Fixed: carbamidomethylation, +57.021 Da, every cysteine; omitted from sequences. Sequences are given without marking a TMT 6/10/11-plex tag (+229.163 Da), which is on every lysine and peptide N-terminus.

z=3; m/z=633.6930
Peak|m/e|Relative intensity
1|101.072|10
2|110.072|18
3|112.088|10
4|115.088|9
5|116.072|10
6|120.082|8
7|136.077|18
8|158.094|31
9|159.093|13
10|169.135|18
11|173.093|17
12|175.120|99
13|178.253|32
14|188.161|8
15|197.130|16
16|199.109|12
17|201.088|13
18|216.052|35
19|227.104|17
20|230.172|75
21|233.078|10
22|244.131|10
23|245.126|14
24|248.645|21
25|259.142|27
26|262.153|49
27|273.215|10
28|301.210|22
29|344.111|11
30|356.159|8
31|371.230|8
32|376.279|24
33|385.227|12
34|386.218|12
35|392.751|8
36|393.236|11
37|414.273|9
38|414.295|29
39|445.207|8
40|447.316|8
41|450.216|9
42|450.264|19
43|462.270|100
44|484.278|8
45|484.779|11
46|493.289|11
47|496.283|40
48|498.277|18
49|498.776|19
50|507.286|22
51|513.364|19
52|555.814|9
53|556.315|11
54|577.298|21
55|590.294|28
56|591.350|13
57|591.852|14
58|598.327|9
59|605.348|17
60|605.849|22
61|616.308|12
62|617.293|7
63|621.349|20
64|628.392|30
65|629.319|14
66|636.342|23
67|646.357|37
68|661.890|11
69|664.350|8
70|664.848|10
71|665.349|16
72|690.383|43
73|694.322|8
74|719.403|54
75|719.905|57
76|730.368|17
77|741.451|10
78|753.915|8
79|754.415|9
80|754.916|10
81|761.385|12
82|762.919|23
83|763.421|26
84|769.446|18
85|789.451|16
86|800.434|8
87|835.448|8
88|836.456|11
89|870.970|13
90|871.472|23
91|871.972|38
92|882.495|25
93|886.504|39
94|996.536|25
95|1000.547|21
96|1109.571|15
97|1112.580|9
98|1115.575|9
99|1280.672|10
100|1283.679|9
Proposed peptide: AIVDRDNPVIDSVTR [0.99]
Modifications: only the fixed ones; Theoretical neutral mass: 1898.0424 Da; Mass error: +7.8 ppm; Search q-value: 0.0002; From protein: NADH-quinone oxidoreductase subunit C (nuoC, B8FRK5); Residues: 87-101
Assigned peaks:
- 175.12: y1
- 462.27: y4
- 577.30: y5
- 690.38: y6
- 789.45: y7
- 886.50: y8
- 1000.55: y9
- 1115.58: y10
- 636.34: y11²⁺
- 301.21: b1
- 414.30: b2
- 513.36: b3
- 628.39: b4
- 392.75: b5²⁺
- 450.26: b6²⁺
- 507.29: b7²⁺
- 555.81: b8²⁺
- 605.35: b9²⁺
- 661.89: b10²⁺
- 719.40: b11²⁺
- 762.92: b12²⁺
- 158.09: y1-NH3
- 259.14: y2-NH3
- 882.50: b6-NH3
- 996.54: b7-NH3
- 498.28: b7-H2O²⁺
- 498.78: b7-NH3²⁺
- 753.92: b12-H2O²⁺
- 273.22: a1
- 169.14: int. PV-CO
- 197.13: int. PV
- 112.09: immonium R-NH3
- 230.17: whole tag
- 556.32: b8²⁺ iso1
- 605.85: b9²⁺ iso1
- 719.91: b11²⁺ iso1
- 754.42: b12-H2O²⁺ iso1
- 754.92: b12-H2O²⁺ iso2
- 763.42: b12²⁺ iso1

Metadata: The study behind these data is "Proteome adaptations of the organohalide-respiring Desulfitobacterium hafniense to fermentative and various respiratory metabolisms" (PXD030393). organism=Desulfitobacterium hafniense DCB-2. Sample details: strain: DCB-2; material: cells; extract: OFF-Gel peptide fraction; fraction: 01. Enzymatic digestion was performed using trypsin. MS instrument: Orbitrap Fusion Lumos | fragmentation: HCD.